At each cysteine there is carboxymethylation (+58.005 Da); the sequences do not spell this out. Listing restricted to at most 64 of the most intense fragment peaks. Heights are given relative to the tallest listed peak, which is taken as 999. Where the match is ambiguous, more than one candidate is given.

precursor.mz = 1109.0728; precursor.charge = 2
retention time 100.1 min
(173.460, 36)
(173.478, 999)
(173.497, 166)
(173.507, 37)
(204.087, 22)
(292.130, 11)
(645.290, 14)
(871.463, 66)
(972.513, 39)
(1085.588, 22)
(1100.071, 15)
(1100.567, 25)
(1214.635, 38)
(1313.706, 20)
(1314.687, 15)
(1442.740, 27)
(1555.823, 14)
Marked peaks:
- 871.46: y(8)
- 972.51: y(9)
- 1214.64: y(11)
- 1442.74: y(13)
- 1100.57: prec-NH3^2
- 1085.59: y(10)
- 1313.71: y(12)
- 1100.07: prec-H2O^2
- 645.29: b(6)-NH3
- 1555.82: y(14)
- 292.13: b(2)
First choice: QYLAGELEVELTPQGTLAER
Probability correct: 90%
Modifications: none; Error: -0.6 ppm; Intensity explained: 19%; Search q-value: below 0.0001; Precursor neutral mass: 2216.131 Da

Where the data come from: Sample: Sus scrofa. Enzyme used for proteolysis: trypsin. Source instrument: Orbitrap Fusion.